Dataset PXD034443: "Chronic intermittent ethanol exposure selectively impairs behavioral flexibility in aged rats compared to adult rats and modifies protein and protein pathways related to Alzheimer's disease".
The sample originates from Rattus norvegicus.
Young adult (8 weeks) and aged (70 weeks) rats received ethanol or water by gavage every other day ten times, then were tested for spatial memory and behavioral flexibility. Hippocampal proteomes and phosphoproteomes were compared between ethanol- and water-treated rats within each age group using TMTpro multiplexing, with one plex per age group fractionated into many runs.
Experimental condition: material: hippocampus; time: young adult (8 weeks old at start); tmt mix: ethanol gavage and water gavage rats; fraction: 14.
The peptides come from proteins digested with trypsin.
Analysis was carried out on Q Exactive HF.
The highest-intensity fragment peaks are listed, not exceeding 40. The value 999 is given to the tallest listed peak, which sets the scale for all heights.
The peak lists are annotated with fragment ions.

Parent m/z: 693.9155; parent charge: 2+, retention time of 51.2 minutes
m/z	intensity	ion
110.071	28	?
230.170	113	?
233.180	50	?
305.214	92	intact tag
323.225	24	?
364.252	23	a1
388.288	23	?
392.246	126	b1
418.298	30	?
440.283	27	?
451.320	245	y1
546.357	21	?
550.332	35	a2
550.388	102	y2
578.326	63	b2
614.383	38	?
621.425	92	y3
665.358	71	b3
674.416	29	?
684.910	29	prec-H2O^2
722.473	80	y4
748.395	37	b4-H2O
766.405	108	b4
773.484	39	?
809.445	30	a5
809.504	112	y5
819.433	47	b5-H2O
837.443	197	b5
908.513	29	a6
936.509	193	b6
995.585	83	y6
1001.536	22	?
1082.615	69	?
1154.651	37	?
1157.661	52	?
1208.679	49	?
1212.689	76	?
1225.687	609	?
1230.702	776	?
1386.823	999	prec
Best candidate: (tmtpro)-SWSTAVK(tmtpro) (confident)
PTMs: a TMTpro tag on the N-terminus and a TMTpro tag on K7; Theoretical neutral mass: 1385.8164 Da; Intensity explained: 57%; From protein: Alpha-mannosidase 2C1 (Man2c1, P21139); Position in protein: 278-284; Order taken from the database: none